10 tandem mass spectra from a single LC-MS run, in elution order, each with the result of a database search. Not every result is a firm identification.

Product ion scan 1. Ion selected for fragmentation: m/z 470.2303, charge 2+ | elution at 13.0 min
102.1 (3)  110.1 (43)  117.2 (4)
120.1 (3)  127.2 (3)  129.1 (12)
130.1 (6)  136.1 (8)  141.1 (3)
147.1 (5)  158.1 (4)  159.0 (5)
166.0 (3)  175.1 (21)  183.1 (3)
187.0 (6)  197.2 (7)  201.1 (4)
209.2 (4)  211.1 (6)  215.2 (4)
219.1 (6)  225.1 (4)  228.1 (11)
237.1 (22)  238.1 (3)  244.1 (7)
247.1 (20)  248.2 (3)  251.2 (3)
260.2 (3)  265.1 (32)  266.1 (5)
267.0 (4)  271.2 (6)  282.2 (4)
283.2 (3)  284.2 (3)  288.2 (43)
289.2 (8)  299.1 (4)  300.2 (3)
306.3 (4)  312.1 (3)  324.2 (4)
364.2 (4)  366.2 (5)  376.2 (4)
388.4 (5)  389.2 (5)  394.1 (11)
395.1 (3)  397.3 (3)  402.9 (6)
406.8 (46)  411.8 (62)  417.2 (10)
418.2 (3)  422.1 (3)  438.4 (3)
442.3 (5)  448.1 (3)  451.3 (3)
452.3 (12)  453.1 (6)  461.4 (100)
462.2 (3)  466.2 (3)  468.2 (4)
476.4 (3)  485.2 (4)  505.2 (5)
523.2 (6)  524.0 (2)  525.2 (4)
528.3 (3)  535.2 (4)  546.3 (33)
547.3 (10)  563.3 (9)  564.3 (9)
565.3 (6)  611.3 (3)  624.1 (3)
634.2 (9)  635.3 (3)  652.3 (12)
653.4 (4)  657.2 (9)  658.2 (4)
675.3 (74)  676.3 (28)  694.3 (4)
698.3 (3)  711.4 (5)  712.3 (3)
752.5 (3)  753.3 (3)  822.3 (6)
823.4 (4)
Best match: [+27.9949]-VHEEEIR
How sure: 0.90
Mods: formylation on the N-terminus
Mass error: +0.3 ppm
Bonds covered: 6 of 6
Observed mass: 938.446 Da
Stretches of unproven order: none
Ion assignments: 110.1 -> imm. H | 158.1 -> y1-NH3+ | 175.1 -> y1+ | 237.1 -> a2+ | 247.1 -> b2-H2O+ | 265.1 -> b2+ | 271.2 -> y2-NH3+ | 288.2 -> y2+ | 366.2 -> a3+ | 376.2 -> b3-H2O+ | 394.1 -> b3+ | 395.1 -> b3+ M+1 | 406.8 -> y6++ | 417.2 -> y3+ | 418.2 -> y3+ M+1 | 461.4 -> p-H2O++ | 505.2 -> b4-H2O+ | 523.2 -> b4+ | 528.3 -> y4-H2O+ | 546.3 -> y4+ | 547.3 -> y4+ M+1 | 634.2 -> b5-H2O+ | 635.3 -> b5-H2O+ M+1 | 652.3 -> b5+ | 653.4 -> b5+ M+1 | 657.2 -> y5-H2O+ | 675.3 -> y5+ | 676.3 -> y5+ M+1

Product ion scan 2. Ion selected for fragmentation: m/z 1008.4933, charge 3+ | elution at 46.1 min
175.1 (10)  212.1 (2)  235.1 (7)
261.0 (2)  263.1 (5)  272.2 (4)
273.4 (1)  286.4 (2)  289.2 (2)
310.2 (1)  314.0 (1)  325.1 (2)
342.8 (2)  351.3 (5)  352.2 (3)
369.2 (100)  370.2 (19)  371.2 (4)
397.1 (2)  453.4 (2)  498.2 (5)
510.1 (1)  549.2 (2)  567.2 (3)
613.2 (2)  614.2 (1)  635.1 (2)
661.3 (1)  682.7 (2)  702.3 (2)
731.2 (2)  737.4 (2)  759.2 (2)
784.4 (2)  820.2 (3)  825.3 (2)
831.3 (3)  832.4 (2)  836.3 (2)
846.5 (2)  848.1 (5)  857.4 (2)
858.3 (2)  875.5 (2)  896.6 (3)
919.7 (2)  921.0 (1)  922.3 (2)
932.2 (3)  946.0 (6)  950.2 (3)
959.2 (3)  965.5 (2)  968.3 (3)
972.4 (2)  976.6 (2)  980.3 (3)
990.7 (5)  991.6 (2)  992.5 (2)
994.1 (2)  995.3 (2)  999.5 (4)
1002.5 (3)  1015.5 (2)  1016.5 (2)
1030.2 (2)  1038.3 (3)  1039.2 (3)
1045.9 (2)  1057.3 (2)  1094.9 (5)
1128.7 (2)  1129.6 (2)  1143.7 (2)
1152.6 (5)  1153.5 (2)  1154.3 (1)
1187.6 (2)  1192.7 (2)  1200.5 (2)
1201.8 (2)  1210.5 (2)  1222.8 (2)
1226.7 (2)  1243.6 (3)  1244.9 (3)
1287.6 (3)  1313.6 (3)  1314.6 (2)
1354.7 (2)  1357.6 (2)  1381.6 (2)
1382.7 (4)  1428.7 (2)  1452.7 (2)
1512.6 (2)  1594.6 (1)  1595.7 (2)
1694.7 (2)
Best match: no peptide assigned
Observed mass: 3022.458 Da

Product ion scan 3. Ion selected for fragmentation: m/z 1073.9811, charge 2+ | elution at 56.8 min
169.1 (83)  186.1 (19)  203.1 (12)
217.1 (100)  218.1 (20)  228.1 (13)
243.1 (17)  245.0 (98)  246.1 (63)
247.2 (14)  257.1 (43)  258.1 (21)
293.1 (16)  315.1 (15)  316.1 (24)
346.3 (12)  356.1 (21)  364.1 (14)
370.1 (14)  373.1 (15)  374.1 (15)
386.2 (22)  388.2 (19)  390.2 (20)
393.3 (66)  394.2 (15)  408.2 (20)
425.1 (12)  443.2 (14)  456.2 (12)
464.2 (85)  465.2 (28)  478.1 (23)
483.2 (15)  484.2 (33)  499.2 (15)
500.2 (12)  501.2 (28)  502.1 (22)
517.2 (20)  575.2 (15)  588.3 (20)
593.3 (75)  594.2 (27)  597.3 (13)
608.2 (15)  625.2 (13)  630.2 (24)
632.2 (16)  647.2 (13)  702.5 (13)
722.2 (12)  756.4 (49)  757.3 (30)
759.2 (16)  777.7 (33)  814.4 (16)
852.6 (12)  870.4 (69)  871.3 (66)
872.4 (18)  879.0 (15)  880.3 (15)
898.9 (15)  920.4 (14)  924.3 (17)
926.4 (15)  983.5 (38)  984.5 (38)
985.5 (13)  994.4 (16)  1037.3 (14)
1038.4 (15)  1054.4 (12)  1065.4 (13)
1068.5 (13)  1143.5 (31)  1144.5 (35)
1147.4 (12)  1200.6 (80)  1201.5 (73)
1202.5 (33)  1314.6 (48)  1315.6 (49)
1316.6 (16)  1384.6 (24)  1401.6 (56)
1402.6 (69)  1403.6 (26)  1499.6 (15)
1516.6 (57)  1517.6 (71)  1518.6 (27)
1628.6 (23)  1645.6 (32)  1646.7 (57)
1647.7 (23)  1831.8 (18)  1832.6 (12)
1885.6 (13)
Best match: LMAGQEDSN[+0.9840]GC[+57.0215]INYEAFVK
How sure: 0.70
Could also be: LMAGQEDSNGC[+57.0215]INYEAFVK as its M+1 isotope 0.15; LMAGQEDSNGC[+57.0215]IN[+0.9840]YEAFVK 0.05
Observed mass: 2145.948 Da
Ion assignments for the leading candidate: 217.1 -> a2+ | 228.1 -> y2-H2O+ | 245.0 -> b2+ | 316.1 -> b3+ | 373.1 -> b4+ | 393.3 -> y3+ | 394.2 -> y3+ M+1 | 464.2 -> y4+ | 465.2 -> y4+ M+1 | 483.2 -> b5-H2O+ | 484.2 -> b5-NH3+ | 501.2 -> b5+ | 575.2 -> y5-H2O+ | 593.3 -> y5+ | 594.2 -> y5+ M+1 | 630.2 -> b6+ | 756.4 -> y6+ | 757.3 -> y6+ M+1 | 759.2 -> y13++ | 870.4 -> y7+ | 983.5 -> y8+ | 1143.5 -> y9+ | 1147.4 -> b11-NH3+ | 1200.6 -> y10+ | 1201.5 -> y10+ M+1 | 1315.6 -> y11+ | 1316.6 -> y11+ M+1 | 1402.6 -> y12+ | 1403.6 -> y12+ M+1 | 1499.6 -> y13-H2O+ | 1517.6 -> y13+ | 1518.6 -> y13+ M+1 | 1628.6 -> y14-H2O+ | 1646.7 -> y14+ | 1647.7 -> y14+ M+1 | 1831.8 -> y16+ | 1832.6 -> y16+ M+1

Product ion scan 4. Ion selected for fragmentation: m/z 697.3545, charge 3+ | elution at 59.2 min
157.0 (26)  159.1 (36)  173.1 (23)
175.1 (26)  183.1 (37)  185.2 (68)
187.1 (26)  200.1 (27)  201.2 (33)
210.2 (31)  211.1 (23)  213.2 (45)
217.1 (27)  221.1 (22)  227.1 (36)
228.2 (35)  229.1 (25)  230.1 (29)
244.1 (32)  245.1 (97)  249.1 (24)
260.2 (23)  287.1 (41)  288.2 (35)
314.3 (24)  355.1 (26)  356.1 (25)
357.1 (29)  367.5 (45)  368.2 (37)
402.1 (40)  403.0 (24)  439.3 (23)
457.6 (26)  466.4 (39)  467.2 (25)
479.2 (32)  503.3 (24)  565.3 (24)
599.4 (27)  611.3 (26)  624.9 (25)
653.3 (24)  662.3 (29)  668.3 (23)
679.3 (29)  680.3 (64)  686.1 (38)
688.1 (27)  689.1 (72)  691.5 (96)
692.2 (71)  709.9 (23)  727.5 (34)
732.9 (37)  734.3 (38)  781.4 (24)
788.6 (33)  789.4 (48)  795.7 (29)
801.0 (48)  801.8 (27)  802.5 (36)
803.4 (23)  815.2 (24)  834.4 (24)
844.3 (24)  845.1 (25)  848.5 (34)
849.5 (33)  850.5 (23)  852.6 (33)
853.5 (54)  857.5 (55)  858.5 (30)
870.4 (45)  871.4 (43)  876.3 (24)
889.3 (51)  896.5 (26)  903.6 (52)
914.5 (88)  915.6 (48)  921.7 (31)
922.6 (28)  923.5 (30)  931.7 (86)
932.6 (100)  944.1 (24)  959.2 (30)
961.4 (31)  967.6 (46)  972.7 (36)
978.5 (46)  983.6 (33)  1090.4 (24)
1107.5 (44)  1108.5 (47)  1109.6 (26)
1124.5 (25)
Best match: [+27.9949]-KAGTQIENIEEDFRNGLK
How sure: 0.90
Mods: formylation on the N-terminus
Mass error: -1.1 ppm
Bonds covered: 10 of 17
Observed mass: 2089.042 Da
Stretches of unproven order: A2-G3, T4-I6, E11-D12, F13-G16
Ion assignments: 157.0 -> b1+ | 200.1 -> a2+ | 260.2 -> y2+ | 314.3 -> b6++ | 599.4 -> a6+ | 611.3 -> y10++ or b16+++ | 668.3 -> y11++ | 691.5 -> p-H2O+++ | 734.3 -> y6+ | 870.4 -> b8+ | 903.6 -> y15++ | 967.6 -> y17++ | 972.7 -> b17++ | 978.5 -> y8+ | 983.6 -> b9+ | 1107.5 -> y9+

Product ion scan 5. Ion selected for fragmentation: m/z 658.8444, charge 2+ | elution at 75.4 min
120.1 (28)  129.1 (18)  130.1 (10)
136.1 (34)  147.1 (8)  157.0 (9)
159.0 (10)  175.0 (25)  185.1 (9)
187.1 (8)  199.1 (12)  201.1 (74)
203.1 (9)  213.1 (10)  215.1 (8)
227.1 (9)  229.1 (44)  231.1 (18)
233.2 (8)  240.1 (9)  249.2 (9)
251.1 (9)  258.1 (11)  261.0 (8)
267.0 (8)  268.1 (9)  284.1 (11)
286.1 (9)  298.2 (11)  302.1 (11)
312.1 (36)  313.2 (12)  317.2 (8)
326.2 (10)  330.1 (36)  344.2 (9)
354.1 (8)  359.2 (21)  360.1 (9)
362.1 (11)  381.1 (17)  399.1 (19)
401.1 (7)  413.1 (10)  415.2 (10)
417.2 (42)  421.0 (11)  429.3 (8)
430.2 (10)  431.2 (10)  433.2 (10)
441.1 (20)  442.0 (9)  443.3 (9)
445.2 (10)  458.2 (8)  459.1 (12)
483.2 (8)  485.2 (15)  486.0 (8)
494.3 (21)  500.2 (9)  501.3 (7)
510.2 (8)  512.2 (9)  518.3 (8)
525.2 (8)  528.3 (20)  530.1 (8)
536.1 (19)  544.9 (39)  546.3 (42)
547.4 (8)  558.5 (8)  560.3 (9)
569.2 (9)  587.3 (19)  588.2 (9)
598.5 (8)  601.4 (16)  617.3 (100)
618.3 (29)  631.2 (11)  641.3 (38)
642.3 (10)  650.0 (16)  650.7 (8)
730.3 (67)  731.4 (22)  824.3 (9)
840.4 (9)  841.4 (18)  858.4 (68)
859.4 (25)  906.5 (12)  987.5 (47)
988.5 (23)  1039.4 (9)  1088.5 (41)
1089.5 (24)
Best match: DLTEQIAEGGKR
How sure: 0.99
Mods: none
Mass error: +0.8 ppm
Bonds covered: 9 of 11
Observed mass: 1315.674 Da
Stretches of unproven order: G9-K11
Ion assignments: 157.0 -> y1-H2O+ | 175.0 -> y1+ | 201.1 -> a2+ | 229.1 -> b2+ | 286.1 -> y2-NH3+ | 302.1 -> a3+ | 312.1 -> b3-H2O+ | 330.1 -> b3+ | 417.2 -> y4+ | 441.1 -> b4-H2O+ | 459.1 -> b4+ | 494.3 -> y9++ | 528.3 -> y5-H2O+ | 544.9 -> y10++ | 546.3 -> y5+ | 547.4 -> y5+ M+1 | 569.2 -> b5-H2O+ | 587.3 -> b5+ | 588.2 -> b5+ M+1 | 601.4 -> y11++ | 617.3 -> y6+ | 618.3 -> y6+ M+1 | 650.0 -> p-H2O++ | 730.3 -> y7+ | 731.4 -> y7+ M+1 | 841.4 -> y8-NH3+ | 858.4 -> y8+ | 859.4 -> y8+ M+1 | 987.5 -> y9+ | 988.5 -> y9+ M+1 | 1088.5 -> y10+ | 1089.5 -> y10+ M+1

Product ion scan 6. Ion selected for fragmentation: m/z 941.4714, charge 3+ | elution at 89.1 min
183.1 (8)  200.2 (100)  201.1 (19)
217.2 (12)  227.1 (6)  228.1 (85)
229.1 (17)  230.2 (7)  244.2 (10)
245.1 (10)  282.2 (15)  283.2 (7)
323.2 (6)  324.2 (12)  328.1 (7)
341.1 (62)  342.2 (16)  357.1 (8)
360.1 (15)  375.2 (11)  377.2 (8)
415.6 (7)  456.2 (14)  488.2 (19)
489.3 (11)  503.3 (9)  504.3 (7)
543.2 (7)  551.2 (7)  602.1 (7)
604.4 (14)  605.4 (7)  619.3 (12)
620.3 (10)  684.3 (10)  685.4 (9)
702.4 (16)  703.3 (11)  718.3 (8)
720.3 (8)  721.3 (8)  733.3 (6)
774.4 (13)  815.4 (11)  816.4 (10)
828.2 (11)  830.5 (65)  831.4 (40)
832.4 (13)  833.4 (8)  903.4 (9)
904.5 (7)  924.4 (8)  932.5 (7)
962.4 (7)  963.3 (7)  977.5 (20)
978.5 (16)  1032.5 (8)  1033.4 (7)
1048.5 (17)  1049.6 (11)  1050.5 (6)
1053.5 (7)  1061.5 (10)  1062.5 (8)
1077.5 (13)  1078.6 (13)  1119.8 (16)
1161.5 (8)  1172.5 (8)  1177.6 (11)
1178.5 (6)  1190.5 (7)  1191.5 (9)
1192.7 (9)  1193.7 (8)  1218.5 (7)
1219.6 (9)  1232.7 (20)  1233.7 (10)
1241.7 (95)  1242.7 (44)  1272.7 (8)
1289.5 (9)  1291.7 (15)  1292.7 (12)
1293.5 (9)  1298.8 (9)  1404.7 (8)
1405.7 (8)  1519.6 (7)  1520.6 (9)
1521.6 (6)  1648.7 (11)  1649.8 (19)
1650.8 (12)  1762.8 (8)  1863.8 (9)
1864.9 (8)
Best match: NLIPFDQMTIEDLN[+0.9840]EAFPETKLDK
How sure: 0.75
Observed mass: 2821.392 Da
Ion assignments: 200.2 -> a2+ | 228.1 -> b2+ | 244.2 -> y2-H2O+ | 323.2 -> b3-H2O+ | 324.2 -> b3-NH3+ | 341.1 -> b3+ | 357.1 -> y3-H2O+ | 375.2 -> y3+ | 415.6 -> y7++ | 503.3 -> y4+ | 604.4 -> y5+ | 605.4 -> y5+ M+1 | 733.3 -> y6+ | 828.2 -> y21+++ | 830.5 -> y7+ | 831.4 -> y7+ M+1 | 932.5 -> y16++ | 977.5 -> y8+ | 978.5 -> y8+ M+1 | 1032.5 -> a9+ | 1048.5 -> y9+ | 1049.6 -> y9+ M+1 | 1119.8 -> y19++ | 1177.6 -> y10+ | 1178.5 -> y10+ M+1 | 1232.7 -> y21-H2O++ | 1241.7 -> y21++ | 1292.7 -> y11+ | 1293.5 -> y11+ M+1 | 1405.7 -> y12+ | 1520.6 -> y13+ | 1521.6 -> y13+ M+1 | 1649.8 -> y14+ | 1650.8 -> y14+ M+1 | 1762.8 -> y15+ | 1863.8 -> y16+ | 1864.9 -> y16+ M+1

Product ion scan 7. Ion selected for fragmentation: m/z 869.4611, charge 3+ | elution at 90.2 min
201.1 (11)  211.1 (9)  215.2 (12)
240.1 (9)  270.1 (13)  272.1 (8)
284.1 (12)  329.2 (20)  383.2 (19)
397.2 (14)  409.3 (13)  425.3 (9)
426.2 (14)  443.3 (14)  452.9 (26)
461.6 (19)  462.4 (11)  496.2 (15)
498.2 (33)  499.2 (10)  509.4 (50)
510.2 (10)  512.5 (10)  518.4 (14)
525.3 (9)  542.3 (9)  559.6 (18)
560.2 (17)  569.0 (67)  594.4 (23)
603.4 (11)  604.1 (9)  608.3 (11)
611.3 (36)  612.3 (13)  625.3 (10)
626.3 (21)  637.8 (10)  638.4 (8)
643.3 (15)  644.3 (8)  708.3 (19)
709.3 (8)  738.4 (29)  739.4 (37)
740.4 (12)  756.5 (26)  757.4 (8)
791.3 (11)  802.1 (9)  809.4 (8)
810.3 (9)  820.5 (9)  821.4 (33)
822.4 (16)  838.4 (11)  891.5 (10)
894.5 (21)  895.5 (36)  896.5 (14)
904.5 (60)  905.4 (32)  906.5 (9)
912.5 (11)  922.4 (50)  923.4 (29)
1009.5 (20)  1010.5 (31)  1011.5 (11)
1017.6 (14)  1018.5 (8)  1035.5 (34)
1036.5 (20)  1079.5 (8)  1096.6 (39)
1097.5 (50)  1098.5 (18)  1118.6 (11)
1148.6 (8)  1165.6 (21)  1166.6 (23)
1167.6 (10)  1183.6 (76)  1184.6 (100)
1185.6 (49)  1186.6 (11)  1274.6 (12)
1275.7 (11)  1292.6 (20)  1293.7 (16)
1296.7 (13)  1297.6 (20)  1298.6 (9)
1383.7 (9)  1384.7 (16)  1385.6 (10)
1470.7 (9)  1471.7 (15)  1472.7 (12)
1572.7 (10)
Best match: unknown
Observed mass: 2605.361 Da

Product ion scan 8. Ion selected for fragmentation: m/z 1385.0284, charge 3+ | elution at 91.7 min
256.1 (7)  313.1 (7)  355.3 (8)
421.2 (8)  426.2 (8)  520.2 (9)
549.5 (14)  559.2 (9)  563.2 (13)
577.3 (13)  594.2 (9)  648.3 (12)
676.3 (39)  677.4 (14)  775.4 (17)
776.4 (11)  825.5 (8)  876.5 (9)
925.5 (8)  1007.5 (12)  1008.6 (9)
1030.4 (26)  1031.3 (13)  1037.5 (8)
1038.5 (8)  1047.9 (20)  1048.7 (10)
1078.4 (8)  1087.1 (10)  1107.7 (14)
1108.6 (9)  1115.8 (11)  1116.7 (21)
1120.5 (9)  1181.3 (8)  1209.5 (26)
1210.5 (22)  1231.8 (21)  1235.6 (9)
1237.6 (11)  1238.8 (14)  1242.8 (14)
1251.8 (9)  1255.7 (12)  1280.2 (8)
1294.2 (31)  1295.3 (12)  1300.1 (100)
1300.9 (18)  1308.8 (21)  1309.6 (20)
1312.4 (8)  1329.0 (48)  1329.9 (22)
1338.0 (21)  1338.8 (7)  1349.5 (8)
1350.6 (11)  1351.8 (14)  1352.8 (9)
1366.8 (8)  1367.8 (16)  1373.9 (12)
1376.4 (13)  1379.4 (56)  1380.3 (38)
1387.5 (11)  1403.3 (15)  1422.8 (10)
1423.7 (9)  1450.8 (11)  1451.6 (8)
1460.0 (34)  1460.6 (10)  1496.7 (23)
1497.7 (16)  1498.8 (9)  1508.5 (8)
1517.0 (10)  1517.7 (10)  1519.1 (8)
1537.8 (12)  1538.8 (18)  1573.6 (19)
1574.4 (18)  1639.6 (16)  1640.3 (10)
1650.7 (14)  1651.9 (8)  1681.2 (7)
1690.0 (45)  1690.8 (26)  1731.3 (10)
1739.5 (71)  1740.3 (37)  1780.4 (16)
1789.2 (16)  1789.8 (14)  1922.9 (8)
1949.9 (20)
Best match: AALPSHVVTMLDNFPTNLHPMSQLSAAVTALN[+0.9840]SESNFAR
How sure: 0.45
Could also be: AALPSHVVTMLDN[+0.9840]FPTNLHPMSQLSAAVTALNSESNFAR 0.15; AALPSHVVTMLDNFPTN[+0.9840]LHPMSQLSAAVTALNSESNFAR 0.10; AALPSHVVTMLDNFPTNLHPMSQ[+0.9840]LSAAVTALNSESNFAR 0.10
The fragments leave the site open.
Observed mass: 4152.063 Da
Ion assignments for the leading candidate: 256.1 -> b3+ | 559.2 -> b6-H2O+ | 577.3 -> b6+ | 594.2 -> y5+ | 648.3 -> a7+ | 676.3 -> b7+ | 677.4 -> b7+ M+1 | 775.4 -> b8+ | 776.4 -> b8+ M+1 | 876.5 -> b9+ | 1007.5 -> b10+ | 1008.6 -> b10+ M+1 | 1030.4 -> b19++ | 1047.9 -> y20++ | 1078.4 -> b20++ | 1116.7 -> y21++ | 1120.5 -> b11+ | 1210.5 -> y11+ | 1235.6 -> b12+ | 1238.8 -> y34+++ | 1251.8 -> b23++ | 1300.1 -> y36+++ | 1329.0 -> y25++ | 1349.5 -> b13+ | 1351.8 -> b25++ | 1422.8 -> b27++ | 1450.8 -> y27-H2O++ | 1451.6 -> y14+ | 1460.0 -> y27++ | 1496.7 -> b14+ | 1497.7 -> b14+ M+1 | 1517.7 -> y28++ | 1538.8 -> y15+ | 1573.6 -> y29++ | 1639.6 -> y30++ | 1690.0 -> y31++ | 1739.5 -> y32++ | 1789.2 -> y33++ | 1949.9 -> y36++

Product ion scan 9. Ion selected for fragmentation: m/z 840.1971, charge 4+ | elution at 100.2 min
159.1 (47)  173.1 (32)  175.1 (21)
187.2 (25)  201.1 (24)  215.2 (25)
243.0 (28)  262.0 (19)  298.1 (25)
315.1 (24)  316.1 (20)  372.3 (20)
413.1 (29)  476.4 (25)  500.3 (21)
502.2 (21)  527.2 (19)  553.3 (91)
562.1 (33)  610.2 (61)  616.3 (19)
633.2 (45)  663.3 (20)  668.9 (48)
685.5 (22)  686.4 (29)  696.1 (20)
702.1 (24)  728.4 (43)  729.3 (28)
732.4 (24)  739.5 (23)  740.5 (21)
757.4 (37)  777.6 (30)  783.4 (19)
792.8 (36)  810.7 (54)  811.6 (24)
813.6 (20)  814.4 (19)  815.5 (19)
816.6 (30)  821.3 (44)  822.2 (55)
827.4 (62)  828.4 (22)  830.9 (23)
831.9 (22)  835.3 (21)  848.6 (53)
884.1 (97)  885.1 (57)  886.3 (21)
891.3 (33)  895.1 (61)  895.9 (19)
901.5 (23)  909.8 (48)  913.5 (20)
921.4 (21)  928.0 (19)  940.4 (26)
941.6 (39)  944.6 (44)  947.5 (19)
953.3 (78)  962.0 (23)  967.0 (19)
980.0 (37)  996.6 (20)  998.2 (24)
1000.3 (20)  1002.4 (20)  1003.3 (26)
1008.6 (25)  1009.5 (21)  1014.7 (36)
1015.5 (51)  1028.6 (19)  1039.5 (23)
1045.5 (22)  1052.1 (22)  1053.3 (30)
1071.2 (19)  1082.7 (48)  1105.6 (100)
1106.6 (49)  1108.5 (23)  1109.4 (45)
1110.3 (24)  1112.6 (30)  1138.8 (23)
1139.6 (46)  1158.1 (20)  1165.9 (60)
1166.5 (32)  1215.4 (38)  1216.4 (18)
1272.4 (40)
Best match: LSDGEWQLVLNVWGKVEADIPGHGQEVLIR
How sure: 0.99
Mods: none
Mass error: +2.3 ppm
Bonds covered: 15 of 29
Observed mass: 3356.759 Da
Stretches of unproven order: L1-S2, D3-E5, W6-L8, G14-V16, E17-I20, H23-G24, Q25-E26, V27-I29
Ion assignments: 159.1 -> imm. W | 173.1 -> a2+ | 175.1 -> y1+ | 201.1 -> b2+ | 298.1 -> b3-H2O+ | 476.4 -> y8++ | 500.3 -> y4+ | 502.2 -> b5+ | 668.9 -> y18+++ | 739.5 -> y6-H2O+ | 757.4 -> y6+ | 777.6 -> y21+++ | 810.7 -> y22+++ | 909.8 -> y17++ | 913.5 -> b16++ | 1002.4 -> y18++ | 1008.6 -> y9+ | 1028.6 -> b9+ | 1052.1 -> y19++ | 1105.6 -> y10+ | 1106.6 -> y10+ M+1 | 1109.4 -> y20++ | 1165.9 -> y21++ | 1215.4 -> y22++

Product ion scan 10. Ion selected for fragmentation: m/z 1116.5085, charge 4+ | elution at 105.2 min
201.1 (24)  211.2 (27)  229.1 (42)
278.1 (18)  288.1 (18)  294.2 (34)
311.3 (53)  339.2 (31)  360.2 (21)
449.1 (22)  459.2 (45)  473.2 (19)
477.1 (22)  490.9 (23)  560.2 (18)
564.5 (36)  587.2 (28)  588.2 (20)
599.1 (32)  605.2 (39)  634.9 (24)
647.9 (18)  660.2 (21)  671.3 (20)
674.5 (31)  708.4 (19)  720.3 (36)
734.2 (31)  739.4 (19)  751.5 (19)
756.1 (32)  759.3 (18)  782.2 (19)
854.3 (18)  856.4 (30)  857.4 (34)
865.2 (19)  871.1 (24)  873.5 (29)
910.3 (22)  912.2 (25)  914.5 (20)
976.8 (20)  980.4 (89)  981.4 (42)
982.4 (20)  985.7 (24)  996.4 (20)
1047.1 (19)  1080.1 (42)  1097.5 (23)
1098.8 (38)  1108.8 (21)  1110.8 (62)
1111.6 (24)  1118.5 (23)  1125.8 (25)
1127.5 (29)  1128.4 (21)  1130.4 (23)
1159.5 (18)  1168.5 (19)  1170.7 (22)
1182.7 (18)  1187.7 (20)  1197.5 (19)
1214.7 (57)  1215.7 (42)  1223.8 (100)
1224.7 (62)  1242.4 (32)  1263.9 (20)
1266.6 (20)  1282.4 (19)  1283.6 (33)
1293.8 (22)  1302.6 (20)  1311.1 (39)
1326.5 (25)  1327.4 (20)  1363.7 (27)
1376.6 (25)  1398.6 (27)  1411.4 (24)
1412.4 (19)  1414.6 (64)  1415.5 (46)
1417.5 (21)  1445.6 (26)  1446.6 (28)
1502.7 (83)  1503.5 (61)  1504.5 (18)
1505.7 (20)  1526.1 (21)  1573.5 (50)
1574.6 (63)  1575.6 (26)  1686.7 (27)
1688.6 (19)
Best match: NPVYEDFDFSEAPMFTQPLVNTYAIAGYNATLNC[+305.0682]SVR
How sure: 0.35
Observed mass: 4462.005 Da
Ion assignments: 294.2 -> b3-NH3+ | 311.3 -> b3+ | 980.4 -> b8+ | 981.4 -> b8+ M+1 | 996.4 -> y6+ | 1097.5 -> y7+ | 1127.5 -> b9+ | 1128.4 -> b9+ M+1 | 1168.5 -> y8+ | 1197.5 -> b10-NH3+ | 1326.5 -> b11-NH3+ | 1327.4 -> b11-NH3+ M+1 | 1411.4 -> y23++ | 1414.6 -> b12+ | 1415.5 -> b12+ M+1 | 1445.6 -> y10+ | 1446.6 -> y10+ M+1 | 1502.7 -> y11+ | 1503.5 -> y11+ M+1 | 1573.5 -> y12+ | 1686.7 -> y13+

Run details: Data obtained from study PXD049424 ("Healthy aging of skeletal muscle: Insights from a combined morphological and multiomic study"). Sample: Homo sapiens. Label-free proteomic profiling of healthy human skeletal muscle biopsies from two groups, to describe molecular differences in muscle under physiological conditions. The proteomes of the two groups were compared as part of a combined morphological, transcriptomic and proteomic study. Conditions of this sample: material: skeletal muscle biopsy; clinical group: healthy (no neuromuscular disorder); extract: whole tissue protein lysate, tryptic digest. Enzyme: trypsin. The measurements used Orbitrap Fusion Lumos as the mass spectrometer and HCD for fragmentation. Fragment masses are of low resolution, good to about 0.5 m/z.